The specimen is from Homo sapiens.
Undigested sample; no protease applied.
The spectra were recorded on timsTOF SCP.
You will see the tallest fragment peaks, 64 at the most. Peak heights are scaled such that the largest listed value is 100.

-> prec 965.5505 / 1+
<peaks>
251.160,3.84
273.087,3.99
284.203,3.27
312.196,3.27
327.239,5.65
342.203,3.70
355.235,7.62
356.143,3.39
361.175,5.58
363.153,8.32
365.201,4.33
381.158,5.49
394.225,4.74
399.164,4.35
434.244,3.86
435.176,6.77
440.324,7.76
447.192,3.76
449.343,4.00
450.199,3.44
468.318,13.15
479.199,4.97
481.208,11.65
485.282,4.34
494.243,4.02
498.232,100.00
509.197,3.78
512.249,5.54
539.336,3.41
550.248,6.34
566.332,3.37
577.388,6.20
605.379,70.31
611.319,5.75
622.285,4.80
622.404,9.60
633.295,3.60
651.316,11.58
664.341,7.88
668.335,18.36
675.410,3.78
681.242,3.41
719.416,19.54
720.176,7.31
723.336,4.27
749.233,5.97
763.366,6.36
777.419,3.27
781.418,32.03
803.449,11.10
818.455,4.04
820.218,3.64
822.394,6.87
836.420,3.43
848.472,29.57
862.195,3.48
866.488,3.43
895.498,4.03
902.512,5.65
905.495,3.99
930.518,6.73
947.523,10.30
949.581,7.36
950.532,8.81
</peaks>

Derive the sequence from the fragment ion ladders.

Precursor neutral mass is 964.543 Da (m/z 965.5505, charge state 1+).

We read the y series from the C-terminus, starting from water plus a proton (19.018):
y 361.175: +342.157 = residues not identified by this step
y 498.232: +137.057 = H
y 611.319: +113.087 = L/I
y 668.335: +57.016 = G
y 781.418: +113.083 = L/I
From the last y ion up to MH+: 184.13 = maybe A + L/I; order not shown

Reading from the N-terminal end, the b series starts at a proton (1.007):
b 355.235: +354.228 = residues not identified by this step
b 468.318: +113.083 = L/I
b 605.379: +137.061 = H
b 719.416: +114.037 = N
b 848.472: +129.056 = E
Remainder from the last b ion to MH+ minus water: 99.07 = V

Reading, N- to C-terminus: {184.13}LGLHNEV (unresolved stretches are given as masses). L stands for leucine or isoleucine, which have the same mass.

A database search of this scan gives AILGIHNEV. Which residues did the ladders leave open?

184.13 = AI (calculated 184.121)
Peptide mass: 964.534 Da (calculated).

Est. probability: 99%
Matched peaks:
361.175: y3
498.232: y4
611.319: y5
668.335: y6
781.418: y7
355.235: b4
468.318: b5
605.379: b6
719.416: b7
848.472: b8
481.208: y4-NH3
651.316: y6-NH3
327.239: a4
440.324: a5
577.388: a6
947.523: prec-H2O
284.203: internal ILG
381.158: internal HNE
494.243: internal IHNE